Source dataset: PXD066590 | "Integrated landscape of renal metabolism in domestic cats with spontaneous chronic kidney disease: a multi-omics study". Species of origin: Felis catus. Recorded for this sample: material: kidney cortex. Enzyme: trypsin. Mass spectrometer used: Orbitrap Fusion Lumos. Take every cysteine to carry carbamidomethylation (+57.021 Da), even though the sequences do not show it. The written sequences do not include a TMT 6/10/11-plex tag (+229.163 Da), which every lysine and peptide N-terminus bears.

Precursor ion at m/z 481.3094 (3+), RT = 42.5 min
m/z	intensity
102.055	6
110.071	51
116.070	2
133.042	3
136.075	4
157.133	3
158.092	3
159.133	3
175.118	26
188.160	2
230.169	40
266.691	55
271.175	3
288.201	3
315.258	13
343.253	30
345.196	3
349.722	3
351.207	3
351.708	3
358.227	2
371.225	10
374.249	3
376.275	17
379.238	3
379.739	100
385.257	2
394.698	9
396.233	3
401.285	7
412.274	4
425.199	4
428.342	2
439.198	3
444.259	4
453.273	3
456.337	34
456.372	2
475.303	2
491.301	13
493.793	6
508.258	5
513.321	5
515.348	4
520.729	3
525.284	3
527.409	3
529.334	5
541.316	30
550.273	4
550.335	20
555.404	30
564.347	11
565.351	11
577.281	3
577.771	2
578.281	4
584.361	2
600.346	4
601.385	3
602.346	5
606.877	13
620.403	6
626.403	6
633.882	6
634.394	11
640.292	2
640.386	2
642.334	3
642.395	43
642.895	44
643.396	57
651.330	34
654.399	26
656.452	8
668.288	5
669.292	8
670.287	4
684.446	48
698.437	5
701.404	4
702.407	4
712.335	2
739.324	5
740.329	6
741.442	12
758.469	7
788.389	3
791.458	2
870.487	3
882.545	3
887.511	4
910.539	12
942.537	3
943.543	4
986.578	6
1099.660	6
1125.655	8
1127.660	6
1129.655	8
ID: IIVEPEKR
P(correct): 0.99
Mods: only the fixed ones; Molecular formula: C60[13C]8H118N14[15N]2O17; Theoretical neutral mass: 1440.9070 Da; Mass error: -0.4 ppm; Share of listed intensity explained: 51%; Cleavages seen: 6 of 7; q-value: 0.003; Source protein: Fructose-1,6-bisphosphatase 1 (FBP1, A0ABI7WF20); Observed mass: 1440.906 Da
Annotated peaks:
mz,ion
379.74,y4++
643.40,y3-H2O
266.69,y2++
684.45,b4
230.17,whole tag
456.34,b2
555.40,b3
343.25,b1
175.12,y1
550.34,y7++
315.26,a1
741.44,y4-NH3
910.54,b6
371.23,y4-NH3++
656.45,a4
758.47,y4
986.58,y6
102.06,imm(E)
493.79,y6++
1099.66,y7
515.35,y2-NH3
887.51,y5
444.26,y5++
158.09,y1-NH3
527.41,a3
870.49,y5-NH3
882.55,a6
428.34,a2
475.30,parent-H2O+++
584.36,int(PEK)